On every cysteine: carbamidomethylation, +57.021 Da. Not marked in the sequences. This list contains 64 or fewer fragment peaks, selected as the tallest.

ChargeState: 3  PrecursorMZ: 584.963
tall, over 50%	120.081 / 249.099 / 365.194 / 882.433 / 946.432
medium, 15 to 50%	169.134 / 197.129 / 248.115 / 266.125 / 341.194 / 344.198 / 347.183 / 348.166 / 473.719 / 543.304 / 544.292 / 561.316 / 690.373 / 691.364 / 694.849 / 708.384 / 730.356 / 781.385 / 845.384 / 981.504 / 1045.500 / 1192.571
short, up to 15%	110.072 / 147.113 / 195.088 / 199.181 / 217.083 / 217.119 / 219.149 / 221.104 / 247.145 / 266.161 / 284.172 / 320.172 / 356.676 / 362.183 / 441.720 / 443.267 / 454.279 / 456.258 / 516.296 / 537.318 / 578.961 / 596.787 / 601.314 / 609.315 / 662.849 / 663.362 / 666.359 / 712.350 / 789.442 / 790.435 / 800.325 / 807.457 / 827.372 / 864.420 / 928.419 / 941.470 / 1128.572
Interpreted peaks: 946.432 -> y8, 249.099 -> b2-NH3, 120.081 -> imm F, 365.194 -> b3, 882.433 -> y8-CH4SO, 708.384 -> b6, 845.384 -> y7, 690.373 -> b6-H2O, 544.292 -> b5-NH3, 543.304 -> b5-H2O, 348.166 -> b3-NH3, 691.364 -> b6-NH3, 561.316 -> b5, 347.183 -> b3-H2O, 266.125 -> b2, 1045.500 -> y9, 781.385 -> y7-CH4SO, 473.719 -> y8++, 730.356 -> y6, 341.194 -> y3, 169.134 -> internal VP-CO, 344.198 -> internal PVF, 197.129 -> internal VP, 694.849 -> y12++, 1192.571 -> y10, 248.115 -> b2-H2O, 981.504 -> y9-CH4SO, 454.279 -> y4, 928.419 -> y8-H2O, 219.149 -> internal VF-CO, 601.314 -> y5, 284.172 -> y2, 666.359 -> y6-CH4SO, 1128.572 -> y10-CH4SO, 443.267 -> internal VPVF, 807.457 -> b7, 712.350 -> y6-H2O, 110.072 -> imm H, 789.442 -> b7-H2O, 147.113 -> y1, 596.787 -> y10++, 217.083 -> internal TD, 578.961 -> prec-H2O+++, 356.676 -> y6-H2O++, 195.088 -> internal GH, 827.372 -> y7-H2O, 662.849 -> y12-CH4SO++, 441.720 -> y8-CH4SO++, 266.161 -> y2-H2O, 247.145 -> internal VF, 537.318 -> y5-CH4SO
Likeliest peptide: QHVPVFVTDEM[Oxidation]IGHK
How sure: 99%
Molecular formula: C78H121N21O23S
Calculated mass: 1751.8665 Da
Explained intensity: 91%
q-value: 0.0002
Protein's organism: Vibrio cholerae
Residues the ladder does not order: Q1-H2, P4-V5

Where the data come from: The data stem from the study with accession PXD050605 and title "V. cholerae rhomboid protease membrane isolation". Sample origin: Vibrio cholerae O1 biovar El Tor str. N16961. The sample: strain: N16961; material: membrane fraction; fraction: gel band 10. Peptides were generated by digestion with trypsin. MS instrument: Orbitrap Fusion Lumos.